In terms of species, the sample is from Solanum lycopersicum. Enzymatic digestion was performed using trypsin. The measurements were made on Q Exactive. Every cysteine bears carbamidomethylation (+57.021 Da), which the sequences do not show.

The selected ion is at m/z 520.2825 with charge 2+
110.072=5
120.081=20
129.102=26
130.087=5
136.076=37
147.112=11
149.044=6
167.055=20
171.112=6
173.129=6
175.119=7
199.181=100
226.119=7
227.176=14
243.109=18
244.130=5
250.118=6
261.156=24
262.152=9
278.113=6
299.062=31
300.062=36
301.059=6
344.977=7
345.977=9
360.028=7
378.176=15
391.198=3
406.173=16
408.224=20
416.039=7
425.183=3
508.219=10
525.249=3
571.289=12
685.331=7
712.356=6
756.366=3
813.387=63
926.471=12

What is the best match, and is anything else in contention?
LIGANYFNK, probability 0.90; alternatively IIGANYFNK, probability 0.10

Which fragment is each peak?
y1 (147.112) | y2 (261.156) | y3 (408.224) | y4 (571.289) | y5 (685.331) | y6 (756.366) | y7 (813.387) | y8 (926.471) | b2 (227.176) | y1-H2O (129.102) | y1-NH3 (130.087) | y2-NH3 (244.130) | y3-NH3 (391.198) | a2 (199.181) | internal IG (171.112) | internal GAN (243.109) | internal NY-CO (250.118) | internal NY (278.113) | internal GANY (406.173) | internal NYF (425.183) | F immonium (120.081) | Y immonium (136.076)

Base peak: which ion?
m/z 199.181 is due to a2, that is, the first 2 residues (LI), charge 1+, minus CO.

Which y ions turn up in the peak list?
y1, y2, y3, y4, y5, y6, y7 and y8.

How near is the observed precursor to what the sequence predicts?
From the calculated m/z, 520.2822, an error of +0.6 ppm follows.

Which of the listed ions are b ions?
b2.